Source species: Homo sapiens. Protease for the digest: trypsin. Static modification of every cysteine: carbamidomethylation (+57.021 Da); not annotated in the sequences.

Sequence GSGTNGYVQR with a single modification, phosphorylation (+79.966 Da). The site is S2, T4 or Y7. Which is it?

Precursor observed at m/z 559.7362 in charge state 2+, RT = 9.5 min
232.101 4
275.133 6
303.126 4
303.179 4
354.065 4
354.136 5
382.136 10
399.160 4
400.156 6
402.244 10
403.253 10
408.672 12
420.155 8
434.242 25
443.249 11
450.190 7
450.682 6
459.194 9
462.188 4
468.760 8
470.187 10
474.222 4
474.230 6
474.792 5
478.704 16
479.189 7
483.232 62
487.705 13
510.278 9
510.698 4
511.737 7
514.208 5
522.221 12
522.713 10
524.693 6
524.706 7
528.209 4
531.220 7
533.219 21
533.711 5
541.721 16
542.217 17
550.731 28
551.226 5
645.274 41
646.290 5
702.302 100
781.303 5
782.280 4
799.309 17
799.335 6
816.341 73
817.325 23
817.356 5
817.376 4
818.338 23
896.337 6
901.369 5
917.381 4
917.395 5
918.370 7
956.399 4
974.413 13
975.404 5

Result: site Y7, GSGTNGY(ph)VQR. Supporting ion data: y4 at 645.274, y5 at 702.302 and y6 at 816.341. Fit: Y7, not T4. Compatible with y4 at 645.274, y5 at 702.302 and y6 at 816.341: Y7. Not compatible: S2.

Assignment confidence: firm, 99%
Interpreted peaks:
- 303.179: y2 +QR
- 402.244: y3 +V
- 645.274: y4 +Y(ph)
- 702.302: y5 +G
- 816.341: y6 +N
- 408.672: y6(2+)
- 917.381: y7 +T
- 459.194: y7(2+)
- 974.413: y8 +G
- 487.705: y8(2+)
- 531.220: y9(2+) +S
- 303.126: b4
- 799.309: y6-NH3
- 400.156: y6-NH3(2+)
- 450.190: y7-H2O(2+)
- 450.682: y7-NH3(2+)
- 956.399: y8-H2O
- 478.704: y8-H2O(2+)
- 479.189: y8-NH3(2+)
- 522.221: y9-H2O(2+)
- 522.713: y9-NH3(2+)
- 399.160: b5-H2O
- 275.133: a4
- 550.731: precursor-H2O(2+)
- 551.226: precursor-NH3(2+)